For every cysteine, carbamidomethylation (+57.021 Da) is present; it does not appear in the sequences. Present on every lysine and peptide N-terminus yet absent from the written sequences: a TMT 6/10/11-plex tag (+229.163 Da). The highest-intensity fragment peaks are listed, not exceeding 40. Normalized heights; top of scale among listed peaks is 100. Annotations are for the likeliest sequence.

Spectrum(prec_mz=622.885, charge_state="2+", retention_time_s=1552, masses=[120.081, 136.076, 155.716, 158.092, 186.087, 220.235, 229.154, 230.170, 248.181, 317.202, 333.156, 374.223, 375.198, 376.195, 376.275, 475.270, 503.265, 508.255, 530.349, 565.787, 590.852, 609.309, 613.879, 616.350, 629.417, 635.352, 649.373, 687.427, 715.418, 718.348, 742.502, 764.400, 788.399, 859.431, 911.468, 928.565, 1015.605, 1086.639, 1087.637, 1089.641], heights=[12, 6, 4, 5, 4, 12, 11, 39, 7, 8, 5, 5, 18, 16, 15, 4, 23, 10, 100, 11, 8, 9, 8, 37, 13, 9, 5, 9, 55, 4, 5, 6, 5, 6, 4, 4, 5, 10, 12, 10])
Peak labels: {"376.275": "y1", "530.349": "y3", "629.417": "y4", "742.502": "y5", "928.565": "y7", "317.202": "b1", "374.223": "b2", "503.265": "b3", "616.350": "b4", "715.418": "b5", "475.270": "a3", "687.427": "a5", "613.879": "precursor-H2O++", "230.170": "cleaved tag"}
Candidate: SGELVPGK
How sure: very high
Not ruled out: -
Mods: only the fixed ones
Formula: C50[13C]8H99N11[15N]2O16
Monoisotopic mass: 1243.7542 Da
Intensity explained: 60%
Precursor neutral mass: 1243.755 Da

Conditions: The sample material stems from Oceanidesulfovibrio marinus. Digest: trypsin. The measurements used Q Exactive Plus as the mass spectrometer and HCD for fragmentation.